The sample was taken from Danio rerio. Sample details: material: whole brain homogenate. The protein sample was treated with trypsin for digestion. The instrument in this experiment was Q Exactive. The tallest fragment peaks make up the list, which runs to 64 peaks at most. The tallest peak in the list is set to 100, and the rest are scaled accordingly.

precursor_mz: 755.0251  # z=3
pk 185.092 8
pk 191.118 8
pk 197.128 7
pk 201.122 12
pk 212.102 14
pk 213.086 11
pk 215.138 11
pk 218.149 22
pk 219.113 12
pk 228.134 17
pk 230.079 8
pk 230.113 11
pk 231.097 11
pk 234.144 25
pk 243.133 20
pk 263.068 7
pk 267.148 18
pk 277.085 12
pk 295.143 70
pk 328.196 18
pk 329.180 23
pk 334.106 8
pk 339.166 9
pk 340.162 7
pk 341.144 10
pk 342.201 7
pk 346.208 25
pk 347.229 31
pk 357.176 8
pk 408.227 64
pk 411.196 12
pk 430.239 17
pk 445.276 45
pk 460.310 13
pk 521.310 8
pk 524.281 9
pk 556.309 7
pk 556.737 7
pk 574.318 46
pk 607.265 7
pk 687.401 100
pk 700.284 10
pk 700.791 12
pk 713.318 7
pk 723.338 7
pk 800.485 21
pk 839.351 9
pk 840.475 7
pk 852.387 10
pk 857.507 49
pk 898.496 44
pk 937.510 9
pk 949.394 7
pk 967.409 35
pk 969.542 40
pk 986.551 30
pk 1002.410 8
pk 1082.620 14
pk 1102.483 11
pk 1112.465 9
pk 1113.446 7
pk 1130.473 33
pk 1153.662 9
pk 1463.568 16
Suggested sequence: GATELNHEDYM(ox)EGILEVQAK 0.99
Modifications: oxidation on M11; Monoisotopic mass: 2262.0474 Da; Error: +2.7 ppm; Matched intensity: 59%; From protein: 26S proteasome regulatory subunit 6A isoform X1 (psmc3, A0A0R4ILA8); Position in protein: 399-418; Organism: Danio rerio; Neutral mass: 2262.053 Da
Peak assignments: 218.149 [y2]; 346.208 [y3]; 445.276 [y4]; 574.318 [y5]; 687.401 [y6]; 800.485 [y7]; 857.507 [y8]; 986.551 [y9]; 230.113 [b3]; 723.338 [b7]; 852.387 [b8]; 967.409 [b9]; 1130.473 [b10]; 1463.568 [b13]; 201.122 [y2-NH3]; 328.196 [y3-H2O]; 329.180 [y3-NH3]; 556.309 [y5-H2O]; 840.475 [y8-NH3]; 212.102 [b3-H2O]; 341.144 [b4-H2O]; 949.394 [b9-H2O]; 1112.465 [b10-H2O]; 1113.446 [b10-NH3]; 556.737 [b10-H2O²⁺]; 1102.483 [a10]; 213.086 [TE-H2O internal]; 215.138 [EL-CO internal]; 228.134 [LN internal]; 231.097 [TE internal]; 243.133 [EL internal]; 277.085 [M(ox)E internal]; 334.106 [M(ox)EG internal]; 339.166 [ELN-H2O internal]; 342.201 [LEV internal]; 357.176 [ELN internal]